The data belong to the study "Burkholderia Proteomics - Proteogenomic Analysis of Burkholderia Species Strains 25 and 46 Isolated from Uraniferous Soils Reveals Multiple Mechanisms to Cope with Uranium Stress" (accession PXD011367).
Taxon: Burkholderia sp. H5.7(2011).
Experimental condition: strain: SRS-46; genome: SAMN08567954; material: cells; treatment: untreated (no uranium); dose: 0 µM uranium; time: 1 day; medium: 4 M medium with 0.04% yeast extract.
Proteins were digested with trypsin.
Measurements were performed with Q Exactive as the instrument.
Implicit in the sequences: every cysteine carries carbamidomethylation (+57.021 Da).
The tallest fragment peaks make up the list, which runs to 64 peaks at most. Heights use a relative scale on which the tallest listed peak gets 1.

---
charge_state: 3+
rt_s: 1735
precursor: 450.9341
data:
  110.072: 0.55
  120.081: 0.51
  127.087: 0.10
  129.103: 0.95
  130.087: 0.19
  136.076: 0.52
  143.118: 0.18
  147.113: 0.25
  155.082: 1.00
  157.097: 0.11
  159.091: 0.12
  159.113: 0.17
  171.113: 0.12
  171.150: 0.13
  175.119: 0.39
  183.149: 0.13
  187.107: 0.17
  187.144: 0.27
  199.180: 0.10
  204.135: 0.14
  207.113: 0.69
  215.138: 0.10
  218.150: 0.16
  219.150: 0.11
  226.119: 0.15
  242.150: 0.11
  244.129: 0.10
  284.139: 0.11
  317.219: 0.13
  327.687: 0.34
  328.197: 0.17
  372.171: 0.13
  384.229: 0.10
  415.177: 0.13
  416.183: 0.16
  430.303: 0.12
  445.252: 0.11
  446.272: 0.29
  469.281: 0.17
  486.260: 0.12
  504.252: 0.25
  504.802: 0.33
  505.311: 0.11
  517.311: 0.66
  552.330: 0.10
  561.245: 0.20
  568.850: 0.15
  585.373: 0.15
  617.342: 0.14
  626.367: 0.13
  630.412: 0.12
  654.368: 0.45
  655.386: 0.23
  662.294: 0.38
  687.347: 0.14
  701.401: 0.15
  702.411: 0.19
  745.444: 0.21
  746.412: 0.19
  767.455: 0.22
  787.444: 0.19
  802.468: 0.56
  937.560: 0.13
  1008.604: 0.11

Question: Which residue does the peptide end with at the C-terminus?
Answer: It is arginine (R).

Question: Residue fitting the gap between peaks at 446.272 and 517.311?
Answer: The separation is 71.039, consistent with alanine (A) at residue mass 71.037.

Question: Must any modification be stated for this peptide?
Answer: No.

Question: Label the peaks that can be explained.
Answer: y5 (517.311) | imm H (110.072) | y6 (654.368) | y1 (175.119) | y6++ (327.687) | y10++ (504.802) | y4 (446.272) | y7 (767.455) | a2 (187.107) | y3-NH3 (328.197) | y9++ (469.281) | y11++ (568.850) | y12++ (626.367) | y9 (937.560) | y10 (1008.604) | internal AGI (242.150) | y7++ (384.229)

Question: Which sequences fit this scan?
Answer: VDKAGIIHATIGR 0.99

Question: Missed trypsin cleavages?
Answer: 1 altogether: after K3.

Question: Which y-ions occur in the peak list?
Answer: y1, y4, y5, y6, y7, y9, y10, y11 and y12.